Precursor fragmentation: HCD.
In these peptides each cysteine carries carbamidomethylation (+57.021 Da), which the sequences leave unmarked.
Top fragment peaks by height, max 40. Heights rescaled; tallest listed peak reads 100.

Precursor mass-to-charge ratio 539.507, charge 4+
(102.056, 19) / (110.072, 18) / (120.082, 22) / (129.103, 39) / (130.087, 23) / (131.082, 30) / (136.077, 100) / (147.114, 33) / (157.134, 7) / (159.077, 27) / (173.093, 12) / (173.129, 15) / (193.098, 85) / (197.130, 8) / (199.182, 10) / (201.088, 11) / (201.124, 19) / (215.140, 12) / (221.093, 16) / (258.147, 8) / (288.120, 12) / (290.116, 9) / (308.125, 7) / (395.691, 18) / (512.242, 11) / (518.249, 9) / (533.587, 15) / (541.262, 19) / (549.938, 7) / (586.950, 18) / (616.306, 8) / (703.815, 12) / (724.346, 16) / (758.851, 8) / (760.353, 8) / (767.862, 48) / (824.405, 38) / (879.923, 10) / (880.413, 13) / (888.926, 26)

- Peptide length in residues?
  19 residues in total.

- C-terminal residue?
  Lysine, i.e. K.

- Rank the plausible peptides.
  GYSAELSSEGIRDDRNEEK (99%)

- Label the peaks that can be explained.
  136.077: imm Y; 193.098: a2; 767.862: y13 2+; 129.103: y1-H2O; 824.405: y14 2+; 147.114: y1; 131.082: int. SA-CO; 159.077: int. SA; 888.926: y15 2+; 130.087: y1-NH3; 102.056: imm E; 201.124: int. LS; 395.691: y6 2+; 221.093: b2; 724.346: y12 2+; 173.129: int. LS-CO; 880.413: y15-NH3 2+; 173.093: int. AE-CO; 288.120: int. SAE; 201.088: int. AE; 512.242: y13 3+; 879.923: y15-H2O 2+; 290.116: b3-H2O; 258.147: y2-H2O; 758.851: y13-H2O 2+; 616.306: y10 2+; 549.938: y14 3+; 308.125: b3

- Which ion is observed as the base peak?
  m/z 136.077 represents imm Y, namely the immonium ion of tyrosine.

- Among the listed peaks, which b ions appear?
  b2 and b3.

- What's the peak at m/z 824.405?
  The peak at m/z 824.405 is assigned to y14 2+, which represents the last 14 residues (LSSEGIRDDRNEEK), charge 2+.